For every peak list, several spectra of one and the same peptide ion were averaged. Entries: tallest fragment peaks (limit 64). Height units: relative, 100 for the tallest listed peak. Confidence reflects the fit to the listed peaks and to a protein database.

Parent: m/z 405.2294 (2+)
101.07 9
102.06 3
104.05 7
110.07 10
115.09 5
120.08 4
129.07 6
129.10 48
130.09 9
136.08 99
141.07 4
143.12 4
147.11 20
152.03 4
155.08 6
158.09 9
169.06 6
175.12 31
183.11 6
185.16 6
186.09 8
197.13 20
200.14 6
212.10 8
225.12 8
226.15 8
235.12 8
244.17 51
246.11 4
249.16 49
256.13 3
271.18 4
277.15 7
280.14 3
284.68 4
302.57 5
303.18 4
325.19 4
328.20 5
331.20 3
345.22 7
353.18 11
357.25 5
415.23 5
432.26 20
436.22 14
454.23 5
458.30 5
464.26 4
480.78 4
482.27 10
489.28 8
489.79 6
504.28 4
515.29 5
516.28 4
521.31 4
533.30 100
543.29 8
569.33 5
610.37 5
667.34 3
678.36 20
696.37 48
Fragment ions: 175.12 [y1 +R] | 345.22 [y3 +GL] | 432.26 [y4 +S] | 533.30 [y5 +T] | 696.37 [y6 +Y] | 277.15 [b2 +IY] | 158.09 [y1-NH3] | 271.18 [y2-NH3] | 328.20 [y3-NH3] | 415.23 [y4-NH3] | 515.29 [y5-H2O] | 516.28 [y5-NH3] | 678.36 [y6-H2O] | 249.16 [a2] | 246.11 [internal TSG] | 136.08 [immonium Y]
Call: IYTSGLR (high)
PTMs: none; Formula: C36H60N10O11; Cleavages seen: 5 of 6; Source protein: Citrate lyase alpha chain (citF, P75726); Protein positions: 119-125; Organism: Escherichia coli

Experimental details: Sample species: Escherichia coli. Fragmentation: HCD.